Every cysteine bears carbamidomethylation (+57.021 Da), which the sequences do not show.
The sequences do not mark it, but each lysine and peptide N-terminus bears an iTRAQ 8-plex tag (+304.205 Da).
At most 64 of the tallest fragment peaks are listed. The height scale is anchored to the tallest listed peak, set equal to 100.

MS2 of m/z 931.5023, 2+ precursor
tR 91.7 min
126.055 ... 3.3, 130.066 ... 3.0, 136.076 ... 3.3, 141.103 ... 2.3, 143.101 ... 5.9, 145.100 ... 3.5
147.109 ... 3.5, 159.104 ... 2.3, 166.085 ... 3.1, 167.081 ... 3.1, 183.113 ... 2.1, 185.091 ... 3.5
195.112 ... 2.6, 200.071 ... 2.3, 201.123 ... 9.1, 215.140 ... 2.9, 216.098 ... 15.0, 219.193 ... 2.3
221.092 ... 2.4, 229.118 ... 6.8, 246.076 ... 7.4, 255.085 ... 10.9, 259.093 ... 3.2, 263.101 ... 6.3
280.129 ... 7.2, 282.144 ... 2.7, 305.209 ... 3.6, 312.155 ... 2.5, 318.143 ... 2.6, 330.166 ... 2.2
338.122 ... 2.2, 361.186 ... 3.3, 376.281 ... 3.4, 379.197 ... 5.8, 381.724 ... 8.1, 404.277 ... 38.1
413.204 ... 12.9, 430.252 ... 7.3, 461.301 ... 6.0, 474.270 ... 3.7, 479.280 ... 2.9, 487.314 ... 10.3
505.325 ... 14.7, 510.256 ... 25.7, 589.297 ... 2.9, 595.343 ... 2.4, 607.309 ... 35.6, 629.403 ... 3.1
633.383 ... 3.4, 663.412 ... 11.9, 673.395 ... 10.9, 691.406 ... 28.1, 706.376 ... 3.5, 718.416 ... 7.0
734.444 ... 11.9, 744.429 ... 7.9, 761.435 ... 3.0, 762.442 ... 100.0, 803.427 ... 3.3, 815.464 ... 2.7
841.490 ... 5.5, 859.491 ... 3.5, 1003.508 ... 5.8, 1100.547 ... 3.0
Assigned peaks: 166.09 = y1 +F | 280.13 = y2 +N | 1003.51 = y9 | 1100.55 = y10 +P | 404.28 = b1 +V | 505.33 = b2 +T | 691.41 = b3 +W | 762.44 = b4 +A | 859.49 = b5 +P | 263.10 = y2-NH3 | 487.31 = b2-H2O | 673.40 = b3-H2O | 744.43 = b4-H2O | 841.49 = b5-H2O | 376.28 = a1 | 663.41 = a3 | 734.44 = a4 | 167.08 = int(PS-H2O) | 183.11 = int(SI-H2O) | 185.09 = int(PS) | 195.11 = int(PP) | 201.12 = int(SI) | 215.14 = int(LT) | 216.10 = int(TN) | 229.12 = int(ID) | 282.14 = int(PPS) | 312.16 = int(DLT-H2O) | 330.17 = int(DLT) | 379.20 = int(PPPS) | 413.20 = int(PSID) | 510.26 = int(PPSID) | 607.31 = int(PPPSID) | 305.21 = cleaved tag
Leading candidate: VTWAPPPSIDLTNF
Probability: 99%
Chemical formula: C81[13C]7H132N19[15N]O24
Monoisotopic mass: 1860.9929 Da
Mass error: -1.5 ppm
Bond coverage: 7 of 13
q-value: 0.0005
Specificity: one end was not made by the enzyme

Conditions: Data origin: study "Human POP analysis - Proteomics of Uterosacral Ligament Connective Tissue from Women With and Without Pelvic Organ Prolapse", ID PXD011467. Sample organism: Homo sapiens. Enzyme: trypsin. Recorded on Q Exactive.